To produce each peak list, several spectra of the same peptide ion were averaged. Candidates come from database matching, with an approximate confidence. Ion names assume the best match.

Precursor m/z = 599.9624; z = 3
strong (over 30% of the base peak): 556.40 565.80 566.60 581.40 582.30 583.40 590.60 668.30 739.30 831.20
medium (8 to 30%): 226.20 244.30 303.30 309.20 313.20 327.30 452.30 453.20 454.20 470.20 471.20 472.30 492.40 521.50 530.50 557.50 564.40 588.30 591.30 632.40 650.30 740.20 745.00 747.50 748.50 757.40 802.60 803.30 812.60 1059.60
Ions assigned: y2 303.30 | y5 632.40 | y6 747.50 | y9 1059.60 | y9(2+) 530.50 | y10(2+) 565.80 | y14(2+) 745.00 | y15(2+) 802.60 | y16(2+) 831.20 | b5 452.30 | b7 668.30 | b8 739.30 | b15(2+) 748.50 | b16(2+) 812.60 | y9-H2O(2+) 521.50 | b7-H2O 650.30 | b10-H2O(2+) 453.20 | b8 13C 740.20
Candidates:
#1 HGDAASEAPSKDTVEKR: 0.99
PTMs: none
Elemental formula: C73H120N24O29
Theoretical neutral mass: 1796.8653 Da
Protein: Chromogranin-A (Chga, P10354)
Protein positions: 132-148
Protein's organism: Rattus norvegicus
Order not shown by the fragments: S6-E7, P9-K11, T13-E15

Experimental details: Sample source (organism): Rattus norvegicus. Fragmented by CID. Fragments were measured at unit resolution, so match them within 0.5 m/z.